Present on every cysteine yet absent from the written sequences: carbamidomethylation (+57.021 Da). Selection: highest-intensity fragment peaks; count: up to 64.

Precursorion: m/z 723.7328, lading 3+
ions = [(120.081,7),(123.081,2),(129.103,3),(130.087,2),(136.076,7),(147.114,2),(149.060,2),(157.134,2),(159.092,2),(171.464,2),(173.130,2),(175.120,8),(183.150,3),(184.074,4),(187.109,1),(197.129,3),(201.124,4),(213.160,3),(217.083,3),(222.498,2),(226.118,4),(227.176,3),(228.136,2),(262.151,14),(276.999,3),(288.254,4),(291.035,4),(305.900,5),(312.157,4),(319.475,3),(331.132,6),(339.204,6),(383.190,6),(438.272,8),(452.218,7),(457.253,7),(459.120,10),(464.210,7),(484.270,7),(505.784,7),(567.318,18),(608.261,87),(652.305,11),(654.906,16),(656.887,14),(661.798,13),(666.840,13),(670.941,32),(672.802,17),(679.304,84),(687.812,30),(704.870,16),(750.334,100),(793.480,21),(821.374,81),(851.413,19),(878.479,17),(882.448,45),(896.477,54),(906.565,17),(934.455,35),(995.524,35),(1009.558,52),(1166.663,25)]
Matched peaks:
173.130: int. SL-CO
175.120: y1
201.124: int. SL
213.160: int. IV
217.083: b2
226.118: int. PQ
227.176: int. II
262.151: y2
312.157: b3-H2O
339.204: int. LPQ
438.272: int. PQIV
464.210: y4
567.318: int. PQIVE
608.261: y6
679.304: y7
750.334: y8
821.374: y9
878.479: b8-H2O
896.477: b8
934.455: y10
1009.558: b9
Peptide matches:
1. ESLPQIVEIILLAAAGSSDSR (0.99)
Modifications: none | Chemical formula: C94H161N25O33 | Calculated mass: 2168.1689 Da | Bonds covered: 11 of 20 | Species: Toxoplasma gondii | Stretches of unproven order: E1-S2, L3-E8, G16-S17, S18-D19

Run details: Species in the dataset: Homo sapiens and Toxoplasma gondii RH. Sample conditions: strain: RH AP2XII-1 mAID / AP2XI-2 mAID; material: infected human foreskin fibroblast cells; genotype: AP2XII-1 and AP2XI-2 conditional double knockdown (auxin-inducible degron); treatment: indole-3-acetic acid (AP2 depletion); time: 48 h; medium: DMEM with 10% fetal bovine serum. Proteolytic enzyme: trypsin. Data were collected on Q Exactive HF.